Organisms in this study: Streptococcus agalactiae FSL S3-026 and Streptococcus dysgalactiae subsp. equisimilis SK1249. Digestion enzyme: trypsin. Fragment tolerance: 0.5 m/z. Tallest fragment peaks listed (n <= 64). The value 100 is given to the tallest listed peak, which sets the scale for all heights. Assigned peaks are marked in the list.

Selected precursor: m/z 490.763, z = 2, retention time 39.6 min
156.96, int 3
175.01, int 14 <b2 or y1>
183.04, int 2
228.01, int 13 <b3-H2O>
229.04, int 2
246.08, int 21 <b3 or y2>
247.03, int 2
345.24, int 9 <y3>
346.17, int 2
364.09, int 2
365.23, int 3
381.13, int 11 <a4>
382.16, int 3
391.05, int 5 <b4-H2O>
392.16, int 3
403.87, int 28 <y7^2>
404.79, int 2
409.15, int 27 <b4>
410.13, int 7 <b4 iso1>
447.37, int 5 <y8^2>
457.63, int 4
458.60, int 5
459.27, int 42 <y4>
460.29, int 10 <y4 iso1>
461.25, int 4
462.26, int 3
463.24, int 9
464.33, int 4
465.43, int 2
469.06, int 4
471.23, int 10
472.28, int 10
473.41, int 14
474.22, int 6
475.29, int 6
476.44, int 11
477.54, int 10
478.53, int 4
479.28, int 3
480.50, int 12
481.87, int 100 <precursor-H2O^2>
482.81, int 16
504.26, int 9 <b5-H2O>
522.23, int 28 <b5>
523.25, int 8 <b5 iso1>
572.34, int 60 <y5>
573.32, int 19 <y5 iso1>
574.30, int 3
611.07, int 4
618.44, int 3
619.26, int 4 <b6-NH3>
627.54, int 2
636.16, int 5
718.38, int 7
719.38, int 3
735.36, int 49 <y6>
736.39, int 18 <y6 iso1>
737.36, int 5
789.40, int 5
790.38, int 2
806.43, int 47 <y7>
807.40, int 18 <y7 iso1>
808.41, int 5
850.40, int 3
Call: SSAYLNVAR (prob. 0.99)
Elemental formula: C42H69N13O14
Calculated mass: 979.5087 Da
Intensity explained: 72%
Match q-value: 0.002
Neutral mass: 979.511 Da
Stretches of unproven order: V7-R9